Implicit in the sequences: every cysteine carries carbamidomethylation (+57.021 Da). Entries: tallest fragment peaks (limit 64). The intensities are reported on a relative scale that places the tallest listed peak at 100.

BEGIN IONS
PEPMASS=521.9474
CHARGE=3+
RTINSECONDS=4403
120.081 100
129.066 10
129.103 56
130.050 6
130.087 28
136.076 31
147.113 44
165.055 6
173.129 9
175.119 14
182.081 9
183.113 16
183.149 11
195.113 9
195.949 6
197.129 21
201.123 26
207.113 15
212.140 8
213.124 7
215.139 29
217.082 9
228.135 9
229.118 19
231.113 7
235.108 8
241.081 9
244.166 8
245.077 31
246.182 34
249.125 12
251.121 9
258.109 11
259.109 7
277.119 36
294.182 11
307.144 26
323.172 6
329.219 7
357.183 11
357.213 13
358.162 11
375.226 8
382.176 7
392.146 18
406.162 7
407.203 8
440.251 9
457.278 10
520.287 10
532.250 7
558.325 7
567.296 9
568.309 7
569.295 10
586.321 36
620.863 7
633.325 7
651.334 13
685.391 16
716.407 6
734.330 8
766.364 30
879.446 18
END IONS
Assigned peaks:
y1: 147.113
y2: 246.182
y3: 375.226
y5: 651.334
y6: 766.364
y7: 879.446
b3: 329.219
b4: 457.278
b5: 586.321
b6: 685.391
y1-H2O: 129.103
y1-NH3: 130.087
y3-H2O: 357.213
y5-H2O: 633.325
b2-H2O: 212.140
b2-NH3: 213.124
b4-NH3: 440.251
b5-H2O: 568.309
b5-NH3: 569.295
a5: 558.325
internal LDE: 358.162
internal DEF: 392.146
internal EFE: 406.162
Imm-F: 120.081
Ranked matches:
#1 KTVQEVLDEFEVK | 0.99
Modified residues: none | Calculated monoisotopic mass: 1562.8192 Da | Mass error: +0.8 ppm | Share of listed intensity explained: 49% | Cleavages seen: 9 of 12 | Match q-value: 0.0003 | Protein match: Citrate lyase acyl carrier protein (citD, Q73M76) | Organism: Treponema denticola | Order not fixed by the main ion series: K1-V3, E9-F10

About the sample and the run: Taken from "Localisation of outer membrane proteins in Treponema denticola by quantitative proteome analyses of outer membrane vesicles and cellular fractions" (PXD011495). Sample: Treponema denticola ATCC 35405. Sample details: strain: ATCC 35405. Enzymatic digestion was performed using trypsin. The mass spectrometer used was Q Exactive, with HCD as the fragmentation method.